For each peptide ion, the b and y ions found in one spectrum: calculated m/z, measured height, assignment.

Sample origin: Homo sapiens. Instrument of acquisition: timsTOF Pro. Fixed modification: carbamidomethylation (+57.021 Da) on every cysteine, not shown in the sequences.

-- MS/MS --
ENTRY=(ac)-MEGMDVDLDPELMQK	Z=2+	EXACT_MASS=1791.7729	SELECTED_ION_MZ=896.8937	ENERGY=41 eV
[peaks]
275.171	721 (y(2));
303.101	999 (b(2));
360.122	869 (b(3));
406.212	608 (y(3));
491.163	869 (b(4));
519.296	869 (y(4));
606.190	652 (b(5));
705.258	521 (b(6));
745.391	695 (y(6));
860.418	652 (y(7));
933.369	504 (b(8));
973.502	87 (y(8));
1088.529	443 (y(9));
1187.598	460 (y(10));
1302.625	426 (y(11))

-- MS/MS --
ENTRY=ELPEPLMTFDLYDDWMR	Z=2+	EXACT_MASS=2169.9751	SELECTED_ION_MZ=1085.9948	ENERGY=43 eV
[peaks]
306.159	666 (y(2));
469.229	575 (b(4));
492.239	888 (y(3));
566.282	787 (b(5));
679.366	626 (b(6));
722.293	726 (y(5));
810.407	626 (b(7));
885.356	404 (y(6));
998.440	999 (y(7));
1058.523	383 (b(9));
1361.583	91 (y(10));
1492.624	565 (y(11))

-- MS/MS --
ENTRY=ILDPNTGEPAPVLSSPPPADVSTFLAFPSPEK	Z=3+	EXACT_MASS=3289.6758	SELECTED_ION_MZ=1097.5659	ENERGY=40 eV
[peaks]
557.293	580 (y(5));
654.346	223 (b(6));
704.361	621 (y(6));
775.398	277 (y(7));
803.412	547 (y(15)^2);
840.410	607 (b(8));
900.464	999 (y(17)^2);
937.463	310 (b(9));
943.980	331 (y(18)^2);
1008.500	149 (b(10));
1035.551	364 (y(9));
1044.038	587 (y(20)^2);
1136.599	371 (y(10));
1142.099	317 (y(22)^2);
1204.621	405 (b(12));
1223.631	67 (y(11));
1226.144	533 (y(24)^2);
1317.705	250 (b(13));
1404.737	729 (b(14));
1491.769	324 (b(15));
1508.763	324 (y(14));
1702.869	439 (y(16))

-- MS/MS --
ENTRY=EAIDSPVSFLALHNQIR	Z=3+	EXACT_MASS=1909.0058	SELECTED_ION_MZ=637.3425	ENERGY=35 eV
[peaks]
482.788	545 (y(8)^2);
516.230	386 (b(5));
599.838	441 (y(10)^2);
667.363	999 (y(5));
697.899	779 (y(12)^2);
741.415	625 (y(13)^2);
780.448	791 (y(6));
799.383	515 (b(8));
851.485	545 (y(7));
964.569	460 (y(8));
1111.637	159 (y(9));
1198.669	215 (y(10));
1297.738	55 (y(11))

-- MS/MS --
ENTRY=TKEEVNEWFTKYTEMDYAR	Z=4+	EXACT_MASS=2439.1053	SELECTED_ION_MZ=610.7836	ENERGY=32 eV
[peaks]
359.193	452 (b(3));
409.219	630 (y(3));
524.246	297 (y(4));
639.295	464 (y(10)^2);
655.287	280 (y(5));
701.346	262 (b(6));
712.829	999 (y(11)^2);
830.389	303 (b(7));
885.377	387 (y(7));
1048.440	214 (y(8))